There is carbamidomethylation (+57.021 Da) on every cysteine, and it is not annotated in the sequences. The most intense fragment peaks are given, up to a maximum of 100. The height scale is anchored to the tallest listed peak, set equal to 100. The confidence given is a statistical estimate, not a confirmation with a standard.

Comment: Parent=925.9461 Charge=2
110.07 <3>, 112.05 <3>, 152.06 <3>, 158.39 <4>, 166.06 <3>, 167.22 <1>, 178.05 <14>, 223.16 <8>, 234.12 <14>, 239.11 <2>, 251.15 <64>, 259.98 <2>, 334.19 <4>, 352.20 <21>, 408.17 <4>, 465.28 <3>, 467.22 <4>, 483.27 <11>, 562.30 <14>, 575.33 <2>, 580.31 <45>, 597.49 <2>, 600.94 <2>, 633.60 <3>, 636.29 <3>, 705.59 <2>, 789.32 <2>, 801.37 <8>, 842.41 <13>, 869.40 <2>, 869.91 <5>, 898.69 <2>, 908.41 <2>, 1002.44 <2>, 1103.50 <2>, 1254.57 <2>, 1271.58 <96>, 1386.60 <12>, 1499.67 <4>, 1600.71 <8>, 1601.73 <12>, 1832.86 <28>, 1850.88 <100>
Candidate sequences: {"IHTRDM(+15.99)RM(+15.99)MGGLWSK": "20%", "IHTRDM(+15.99)RMM(+15.99)GGLWSK": "20%", "IHTRDMRM(+15.99)M(+15.99)GGLWSK": "15%", "anything else": "45%"}
Assignments (top candidate):
* 110.07 = imm. H
* 223.16 = a_2
* 251.15 = b_2
* 334.19 = b_3-H2O
* 352.20 = b_3
* 869.40 = y_14++
* 908.41 = y_8-NH3
* 1254.57 = b_11-CH4SO
* 1499.67 = y_12
* 1600.71 = y_13
* 1850.88 = precursor

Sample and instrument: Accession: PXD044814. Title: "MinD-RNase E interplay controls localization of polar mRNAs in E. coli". Sample from Escherichia coli. Minicells purified and lysed; anti-GFP pull-down of MS2-GFP-bound mRNA-protein complexes; on-bead trypsin digestion, C18 stage tips; nano-UPLC (Easy-nLC1000) 240-min gradient on Q Exactive Plus, HCD; MaxQuant/Perseus analysis. Experimental condition: strain: chi1488 (minicell-producing); material: minicells (cell poles); extract: anti-GFP pull-down of MS2-GFP-bound RNA, on-bead tryptic digest. Proteins were subjected to digestion with trypsin. Spectra from Q Exactive Plus. Fragment peaks have been charge-reduced to 1+ wherever their charge could be determined.